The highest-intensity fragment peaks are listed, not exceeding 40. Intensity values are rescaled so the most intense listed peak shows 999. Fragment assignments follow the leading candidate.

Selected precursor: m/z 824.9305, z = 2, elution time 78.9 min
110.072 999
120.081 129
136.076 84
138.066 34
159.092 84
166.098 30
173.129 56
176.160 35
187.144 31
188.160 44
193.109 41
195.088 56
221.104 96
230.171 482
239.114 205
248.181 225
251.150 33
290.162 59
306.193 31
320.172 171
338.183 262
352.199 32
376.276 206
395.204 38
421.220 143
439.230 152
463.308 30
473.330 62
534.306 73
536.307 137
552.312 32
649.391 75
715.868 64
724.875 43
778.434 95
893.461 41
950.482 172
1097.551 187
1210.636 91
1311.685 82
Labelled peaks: 110.072 immonium H, 120.081 immonium F, 173.129 a2, 221.104 int HT-H2O, 230.171 tag ion, 239.114 int HT, 251.150 int LH, 320.172 b3-H2O, 338.183 b3, 352.199 int LHT, 376.276 y1, 421.220 b4-H2O, 439.230 b4, 534.306 b5-H2O, 536.307 y2, 552.312 b5, 649.391 y3, 715.868 y10-H2O 2+, 724.875 y10 2+, 778.434 y4, 893.461 y5, 950.482 y6, 1097.551 y7, 1210.636 y8, 1311.685 y9
Likeliest peptide: SLHTLFGDELC[Carbamidomethyl]K[TMT6plex] 0.99
Mods: carbamidomethylation on C11 and a TMT 6/10/11-plex tag on K12 | Monoisotopic mass: 1647.8493 Da | Error: -1.7 ppm | Backbone bonds with an ion: 10 of 11 | From protein: Albumin (ALB, P02769) | Residues: 89-100 | Neutral mass: 1647.846 Da

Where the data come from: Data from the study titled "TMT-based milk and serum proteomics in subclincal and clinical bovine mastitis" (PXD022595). Sample from Bos taurus. Sample details: material: serum. For digestion, trypsin was used. Tandem mass spectra were obtained on Q Exactive.